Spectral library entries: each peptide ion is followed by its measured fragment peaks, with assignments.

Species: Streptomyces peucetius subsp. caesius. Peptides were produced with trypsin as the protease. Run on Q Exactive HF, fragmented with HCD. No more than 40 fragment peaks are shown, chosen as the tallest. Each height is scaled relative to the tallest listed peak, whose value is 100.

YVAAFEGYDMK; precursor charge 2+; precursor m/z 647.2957
[91.055, 8.8],
[110.072, 21.2],
[115.087, 5.6],
[119.050, 4.9],
[120.081, 22.5] (imm F),
[129.103, 32.9] (y1-H2O+),
[130.087, 12.4] (y1-NH3+),
[136.076, 100.0] (imm Y),
[143.118, 5.8] (internal VA-CO),
[147.113, 14.7] (y1+),
[157.134, 7.1],
[169.098, 6.4],
[171.114, 5.1] (internal VA),
[175.119, 37.1],
[185.129, 6.2],
[187.145, 8.2],
[190.123, 5.0],
[215.140, 9.1],
[225.347, 5.8],
[235.144, 70.6] (a2+),
[243.134, 5.7],
[248.161, 4.9],
[263.139, 19.9] (b2+),
[269.124, 5.0],
[278.155, 13.1] (y2+),
[301.187, 4.9],
[334.176, 10.1] (b3+),
[336.120, 5.8] (internal GYD),
[393.183, 7.6] (y3+),
[417.245, 18.6],
[418.250, 33.0],
[613.270, 9.2] (y5+),
[628.345, 7.4],
[629.343, 12.6],
[700.368, 4.8],
[742.314, 7.7] (y6+),
[827.500, 5.1],
[889.381, 8.3] (y7+),
[960.423, 7.3] (y8+),
[1031.452, 19.0] (y9+)
Assignment confidence: very strong

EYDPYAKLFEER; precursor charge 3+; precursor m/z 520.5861
[110.072, 7.9],
[120.081, 20.7] (imm F),
[129.103, 55.7],
[130.065, 6.7],
[130.087, 6.7],
[136.076, 91.5] (imm Y),
[147.113, 8.8],
[156.077, 11.6],
[159.092, 9.5],
[175.119, 30.9] (y1+),
[185.092, 9.3] (internal DP-CO),
[200.140, 15.8] (internal AK),
[202.087, 13.1],
[207.113, 8.2],
[213.087, 6.8] (internal DP),
[225.098, 12.0],
[233.129, 54.4] (internal PY-CO),
[247.108, 100.0],
[253.094, 6.2],
[260.197, 5.6],
[261.124, 24.2] (internal PY),
[265.118, 21.9] (a2+),
[275.103, 28.1] (b2-H2O+),
[304.162, 41.5] (y2+),
[332.161, 16.1] (internal PYA),
[376.151, 6.1] (internal YDP),
[384.874, 15.5] (y9+++),
[411.229, 12.7] (y6++),
[433.204, 20.1] (y3+),
[446.749, 12.8] (y7++),
[460.254, 5.7] (internal PYAK),
[492.259, 6.4],
[528.281, 22.3] (y8++),
[576.807, 26.6] (y9++),
[580.273, 44.2] (y4+),
[693.358, 61.2] (y5+),
[787.470, 6.5],
[821.452, 26.3] (y6+),
[892.490, 42.4] (y7+),
[1055.555, 15.7] (y8+)
Assignment confidence: very strong

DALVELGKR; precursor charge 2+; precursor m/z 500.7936
[70.066, 13.9],
[72.081, 19.8] (imm V),
[84.081, 13.0] (imm K-NH3),
[86.091, 5.1],
[86.097, 100.0] (imm L/I),
[129.102, 17.3],
[143.118, 7.4],
[159.077, 28.8] (a2+),
[175.119, 52.5] (y1+),
[185.165, 17.6] (internal LV-CO),
[187.071, 42.8] (b2+),
[201.087, 4.9],
[201.122, 5.1],
[213.161, 13.0] (internal LV),
[215.139, 9.5],
[224.413, 8.3],
[255.133, 7.1],
[271.176, 14.4],
[272.160, 6.6] (a3+),
[300.155, 38.4] (b3+),
[301.523, 5.6],
[351.220, 6.9] (y6++),
[360.235, 15.1] (y3+),
[399.225, 4.2] (b4+),
[407.759, 9.8] (y7++),
[416.262, 4.2],
[443.778, 5.6],
[473.318, 25.5] (y4+),
[483.324, 5.9],
[487.301, 6.2],
[558.334, 8.5],
[584.350, 6.4] (y5-H2O+),
[602.362, 67.7] (y5+),
[618.324, 8.5],
[687.383, 4.7],
[701.431, 51.9] (y6+),
[717.383, 5.0],
[758.416, 4.6],
[761.394, 6.5],
[814.510, 9.1] (y7+)
Assignment confidence: very strong

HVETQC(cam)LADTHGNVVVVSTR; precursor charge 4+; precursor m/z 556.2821
[158.092, 15.5] (y1-NH3+),
[171.149, 11.3],
[175.120, 49.0] (y1+),
[186.125, 12.2],
[195.088, 10.9] (internal HG),
[205.097, 13.2],
[209.139, 39.8] (a2+),
[212.103, 10.6],
[237.135, 57.2] (b2+),
[241.081, 8.5],
[283.142, 11.0],
[289.140, 13.6] (b5-H2O++),
[301.491, 10.1],
[301.525, 11.9],
[346.171, 12.7] (y3-NH3+),
[348.166, 23.3] (b3-H2O+),
[363.199, 47.4] (y3+),
[366.178, 14.2] (b3+),
[378.160, 12.7] (b6++),
[449.215, 14.5] (b4-H2O+),
[462.268, 62.4] (y4+),
[484.251, 19.8],
[534.303, 9.4] (y10++),
[561.336, 100.0] (y5+),
[584.828, 10.9] (y11++),
[595.283, 19.9] (b5+),
[596.274, 8.9],
[638.335, 9.9],
[660.404, 27.8] (y6+),
[664.310, 15.2],
[671.869, 11.6],
[677.855, 13.0] (y13++),
[678.354, 16.1] (y13++ 13C),
[732.324, 33.5] (b13++),
[754.420, 15.6],
[755.311, 15.0] (b6+),
[781.857, 20.4] (b14++),
[901.538, 13.4],
[930.537, 45.7] (y9+),
[946.489, 10.5]
Assignment confidence: very strong